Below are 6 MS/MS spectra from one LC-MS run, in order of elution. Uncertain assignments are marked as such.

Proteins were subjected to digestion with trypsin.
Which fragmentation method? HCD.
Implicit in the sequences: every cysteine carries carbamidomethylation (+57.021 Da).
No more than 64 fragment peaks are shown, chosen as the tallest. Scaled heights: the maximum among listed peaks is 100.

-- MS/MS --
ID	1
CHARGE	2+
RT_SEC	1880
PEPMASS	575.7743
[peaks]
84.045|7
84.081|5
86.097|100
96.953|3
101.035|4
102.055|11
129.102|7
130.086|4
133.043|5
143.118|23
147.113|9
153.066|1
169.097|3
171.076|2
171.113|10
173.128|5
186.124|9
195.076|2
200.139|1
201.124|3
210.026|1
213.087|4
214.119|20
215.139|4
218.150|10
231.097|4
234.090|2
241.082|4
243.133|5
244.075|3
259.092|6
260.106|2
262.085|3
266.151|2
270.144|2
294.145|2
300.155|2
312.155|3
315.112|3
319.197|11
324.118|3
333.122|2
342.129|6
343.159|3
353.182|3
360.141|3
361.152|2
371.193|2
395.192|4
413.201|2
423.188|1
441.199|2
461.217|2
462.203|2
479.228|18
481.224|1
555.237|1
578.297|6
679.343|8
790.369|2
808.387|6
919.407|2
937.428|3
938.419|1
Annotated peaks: nothing assigned
Candidates, best first: not identified

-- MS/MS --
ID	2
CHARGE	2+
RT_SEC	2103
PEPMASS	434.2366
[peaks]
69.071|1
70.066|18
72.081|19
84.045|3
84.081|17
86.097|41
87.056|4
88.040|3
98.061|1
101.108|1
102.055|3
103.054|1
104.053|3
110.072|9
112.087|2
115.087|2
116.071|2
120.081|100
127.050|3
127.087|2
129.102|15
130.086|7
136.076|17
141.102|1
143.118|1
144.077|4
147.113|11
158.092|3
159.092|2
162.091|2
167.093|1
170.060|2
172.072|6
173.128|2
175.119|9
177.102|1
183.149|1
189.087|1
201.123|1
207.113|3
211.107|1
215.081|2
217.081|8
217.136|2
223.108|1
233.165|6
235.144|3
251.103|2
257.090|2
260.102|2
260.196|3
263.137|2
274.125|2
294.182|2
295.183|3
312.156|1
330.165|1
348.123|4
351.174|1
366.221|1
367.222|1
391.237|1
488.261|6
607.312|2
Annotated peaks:
147.113	y(1) +K
260.196	y(2) +L
391.237	y(3) +M
607.312	y(5) +SE
129.102	y(1)-H2O
130.086	y(1)-NH3
233.165	a(2)
173.128	internal LS-CO
189.087	internal SE-CO
201.123	internal LS
217.081	internal SE
312.156	internal LSE-H2O
330.165	internal LSE
348.123	internal SEM
84.045	immonium E-H2O
84.081	immonium K-NH3
86.097	immonium L/I
101.108	immonium K
102.055	immonium E
104.053	immonium M
120.081	immonium F
Candidates, best first: {"FLSEMLK": "50%"}

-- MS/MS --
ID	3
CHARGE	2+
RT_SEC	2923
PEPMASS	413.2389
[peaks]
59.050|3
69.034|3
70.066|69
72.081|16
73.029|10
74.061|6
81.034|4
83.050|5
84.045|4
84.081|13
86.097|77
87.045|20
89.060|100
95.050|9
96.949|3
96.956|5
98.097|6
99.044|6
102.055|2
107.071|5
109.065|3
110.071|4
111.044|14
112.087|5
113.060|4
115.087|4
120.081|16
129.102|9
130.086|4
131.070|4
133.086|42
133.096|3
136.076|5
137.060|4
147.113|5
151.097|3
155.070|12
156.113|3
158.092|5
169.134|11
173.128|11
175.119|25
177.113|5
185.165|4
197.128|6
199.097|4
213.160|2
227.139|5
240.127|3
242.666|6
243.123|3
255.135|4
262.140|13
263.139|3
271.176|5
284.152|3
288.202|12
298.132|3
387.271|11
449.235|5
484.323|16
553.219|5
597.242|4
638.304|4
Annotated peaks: nothing assigned
Candidates, best first: no confident match

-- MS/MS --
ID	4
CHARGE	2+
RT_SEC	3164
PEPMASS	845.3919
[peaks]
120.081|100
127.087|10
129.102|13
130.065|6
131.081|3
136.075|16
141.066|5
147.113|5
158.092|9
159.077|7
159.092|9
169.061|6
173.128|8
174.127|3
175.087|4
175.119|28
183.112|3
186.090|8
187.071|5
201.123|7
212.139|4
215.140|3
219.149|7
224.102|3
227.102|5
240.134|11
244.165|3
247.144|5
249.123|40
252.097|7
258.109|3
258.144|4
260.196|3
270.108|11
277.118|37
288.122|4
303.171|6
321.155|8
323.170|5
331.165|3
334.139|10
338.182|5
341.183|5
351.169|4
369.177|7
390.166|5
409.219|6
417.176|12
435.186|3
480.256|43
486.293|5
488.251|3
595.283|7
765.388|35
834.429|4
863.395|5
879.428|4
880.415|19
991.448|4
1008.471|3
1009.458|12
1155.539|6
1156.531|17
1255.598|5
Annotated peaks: nothing assigned
Candidates, best first: no confident match

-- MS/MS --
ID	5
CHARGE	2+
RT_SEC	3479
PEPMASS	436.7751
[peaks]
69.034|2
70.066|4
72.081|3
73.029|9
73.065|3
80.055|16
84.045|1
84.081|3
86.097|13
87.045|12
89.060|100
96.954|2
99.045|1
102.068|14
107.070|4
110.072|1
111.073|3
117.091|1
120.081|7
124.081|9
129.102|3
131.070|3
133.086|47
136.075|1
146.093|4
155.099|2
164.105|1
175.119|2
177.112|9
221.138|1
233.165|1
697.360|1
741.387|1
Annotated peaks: nothing assigned
Candidates, best first: unknown

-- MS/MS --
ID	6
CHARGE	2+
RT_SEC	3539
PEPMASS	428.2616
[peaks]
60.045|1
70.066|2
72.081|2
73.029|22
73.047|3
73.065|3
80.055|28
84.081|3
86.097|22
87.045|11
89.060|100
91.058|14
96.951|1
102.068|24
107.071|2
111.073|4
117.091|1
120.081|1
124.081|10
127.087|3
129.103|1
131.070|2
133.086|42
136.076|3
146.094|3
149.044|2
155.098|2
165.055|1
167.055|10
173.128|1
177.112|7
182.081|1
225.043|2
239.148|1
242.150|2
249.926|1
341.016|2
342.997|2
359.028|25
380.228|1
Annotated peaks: nothing assigned
Candidates, best first: no reliable match